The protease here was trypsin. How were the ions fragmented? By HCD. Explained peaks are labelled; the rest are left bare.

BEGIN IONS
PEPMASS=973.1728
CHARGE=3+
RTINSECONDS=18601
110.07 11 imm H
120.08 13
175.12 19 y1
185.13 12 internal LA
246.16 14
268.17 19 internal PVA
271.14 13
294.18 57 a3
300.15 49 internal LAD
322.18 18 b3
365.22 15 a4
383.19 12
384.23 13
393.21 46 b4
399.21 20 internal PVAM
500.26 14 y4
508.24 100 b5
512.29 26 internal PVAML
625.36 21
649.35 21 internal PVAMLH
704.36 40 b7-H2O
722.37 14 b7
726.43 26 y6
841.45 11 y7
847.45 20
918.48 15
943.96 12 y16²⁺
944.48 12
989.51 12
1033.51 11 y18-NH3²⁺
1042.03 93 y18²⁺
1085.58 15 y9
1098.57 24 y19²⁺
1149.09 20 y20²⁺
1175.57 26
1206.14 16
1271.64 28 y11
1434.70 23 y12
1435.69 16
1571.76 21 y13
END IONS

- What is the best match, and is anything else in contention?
  * [Gln->pyro-Glu]-QPLADLTIPVAMLHYADMLDILSHTR | 0.99

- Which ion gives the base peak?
  What appears at m/z 508.24 is b5, namely the first 5 residues (QPLAD), charge 1+.